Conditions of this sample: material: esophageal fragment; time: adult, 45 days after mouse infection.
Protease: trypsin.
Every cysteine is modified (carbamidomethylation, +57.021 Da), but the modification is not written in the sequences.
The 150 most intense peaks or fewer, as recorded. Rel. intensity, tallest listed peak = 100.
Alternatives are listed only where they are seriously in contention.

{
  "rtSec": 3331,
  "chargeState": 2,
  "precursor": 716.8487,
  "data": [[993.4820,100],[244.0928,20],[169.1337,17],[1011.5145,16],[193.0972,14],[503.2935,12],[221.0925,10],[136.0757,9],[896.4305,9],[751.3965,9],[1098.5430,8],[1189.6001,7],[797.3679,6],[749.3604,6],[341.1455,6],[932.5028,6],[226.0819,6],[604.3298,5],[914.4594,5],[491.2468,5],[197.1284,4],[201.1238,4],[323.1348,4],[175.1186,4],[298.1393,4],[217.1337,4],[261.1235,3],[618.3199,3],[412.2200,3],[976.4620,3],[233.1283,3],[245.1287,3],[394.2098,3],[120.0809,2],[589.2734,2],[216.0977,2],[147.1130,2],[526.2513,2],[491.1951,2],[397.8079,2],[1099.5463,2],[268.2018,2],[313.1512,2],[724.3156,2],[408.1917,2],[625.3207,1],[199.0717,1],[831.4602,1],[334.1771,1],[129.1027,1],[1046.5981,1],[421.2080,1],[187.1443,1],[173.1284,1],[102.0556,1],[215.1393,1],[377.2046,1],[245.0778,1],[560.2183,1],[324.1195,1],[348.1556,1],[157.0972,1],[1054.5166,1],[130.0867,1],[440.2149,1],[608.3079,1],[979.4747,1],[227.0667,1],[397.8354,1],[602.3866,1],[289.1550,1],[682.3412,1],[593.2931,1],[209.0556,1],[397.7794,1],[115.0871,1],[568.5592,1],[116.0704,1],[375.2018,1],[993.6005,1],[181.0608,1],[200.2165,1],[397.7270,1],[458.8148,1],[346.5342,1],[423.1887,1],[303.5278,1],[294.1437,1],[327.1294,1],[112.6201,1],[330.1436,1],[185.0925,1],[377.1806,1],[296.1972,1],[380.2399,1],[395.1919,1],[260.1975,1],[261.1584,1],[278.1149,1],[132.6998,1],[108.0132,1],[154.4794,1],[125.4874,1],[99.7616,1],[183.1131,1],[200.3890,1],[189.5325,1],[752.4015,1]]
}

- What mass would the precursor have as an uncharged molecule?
  Take the m/z, subtract 1.00728, multiply what remains by 2, and you get 1431.683 Da.

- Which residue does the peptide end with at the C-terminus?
  R, that is, arginine.

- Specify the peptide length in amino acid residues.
  12 amino acid residues.

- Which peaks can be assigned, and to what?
  175.1186 -> y1 +R, 503.2935 -> y4 +SIQ, 618.3199 -> y5 +D, 749.3604 -> y6 +M, 896.4305 -> y7 +F, 993.4820 -> y8 +P, 1189.6001 -> y10 +PV, 244.0928 -> b2 +EN, 341.1455 -> b3 +P, 440.2149 -> b4 +V, 976.4620 -> y8-17, 226.0819 -> b2-18, 227.0667 -> b2-17, 323.1348 -> b3-18, 324.1195 -> b3-17, 423.1887 -> b4-17, 797.3679 -> b7-18, 102.0556 -> a1, 216.0977 -> a2, 313.1512 -> a3, 412.2200 -> a4, 169.1337 -> internal PV-28, 173.1284 -> internal SI-28, 183.1131 -> internal SI-18, 197.1284 -> internal PV, 201.1238 -> internal SI, 217.1337 -> internal PF-28, 245.1287 -> internal PF, 491.1951 -> internal PFMD, 120.0809 -> imm F

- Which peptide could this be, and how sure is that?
  ENPVPFMDSIQR
P(correct): 99%
Another precursor seems to contribute: GYISPYFLNTEK (2+, m/z 716.36): 147.1130 -> y1, 221.0925 -> b2, 334.1771 -> b3, 377.2046 -> y3, 421.2080 -> b4, 491.2468 -> y4, 604.3298 -> y5, 751.3965 -> y6, 914.4594 -> y7, 1011.5145 -> y8, 1098.5430 -> y9